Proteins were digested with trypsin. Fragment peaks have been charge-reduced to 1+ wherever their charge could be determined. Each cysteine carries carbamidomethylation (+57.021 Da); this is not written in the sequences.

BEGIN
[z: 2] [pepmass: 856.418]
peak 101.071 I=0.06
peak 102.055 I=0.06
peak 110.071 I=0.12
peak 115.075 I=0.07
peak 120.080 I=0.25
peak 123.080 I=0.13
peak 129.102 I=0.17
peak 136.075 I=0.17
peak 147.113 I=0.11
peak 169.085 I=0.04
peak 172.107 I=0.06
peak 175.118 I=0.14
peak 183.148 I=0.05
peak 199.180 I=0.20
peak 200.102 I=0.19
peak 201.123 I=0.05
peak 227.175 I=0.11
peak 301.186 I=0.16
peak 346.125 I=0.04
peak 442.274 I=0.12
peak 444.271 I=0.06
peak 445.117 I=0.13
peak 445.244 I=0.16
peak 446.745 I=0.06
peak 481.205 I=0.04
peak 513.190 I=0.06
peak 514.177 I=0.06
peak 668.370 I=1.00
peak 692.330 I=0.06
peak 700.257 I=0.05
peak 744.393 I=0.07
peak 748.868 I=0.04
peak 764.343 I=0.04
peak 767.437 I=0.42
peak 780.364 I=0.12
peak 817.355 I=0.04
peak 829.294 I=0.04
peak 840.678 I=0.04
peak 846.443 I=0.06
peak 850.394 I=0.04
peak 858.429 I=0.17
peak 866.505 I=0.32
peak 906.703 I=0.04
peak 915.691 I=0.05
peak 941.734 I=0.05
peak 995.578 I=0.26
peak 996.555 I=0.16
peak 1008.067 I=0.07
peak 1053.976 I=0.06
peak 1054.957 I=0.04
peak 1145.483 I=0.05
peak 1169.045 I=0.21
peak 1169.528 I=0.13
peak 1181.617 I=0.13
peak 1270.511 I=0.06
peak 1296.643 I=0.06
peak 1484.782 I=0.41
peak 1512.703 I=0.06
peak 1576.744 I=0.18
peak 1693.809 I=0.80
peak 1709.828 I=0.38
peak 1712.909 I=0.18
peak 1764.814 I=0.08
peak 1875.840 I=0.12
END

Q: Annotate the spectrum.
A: 101.071 -> a1, 102.055 -> imm E, 172.107 -> a2, 175.118 -> y1, 200.102 -> b2, 442.274 -> y4, 513.190 -> b5-H2O, 514.177 -> b5-NH3, 668.370 -> y6, 700.257 -> b6-NH3, 767.437 -> y7, 829.294 -> b7-NH3, 866.505 -> y8, 1181.617 -> y10, 1296.643 -> y11

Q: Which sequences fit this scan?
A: QASEDWEVVPEPVAR
Conf.: secure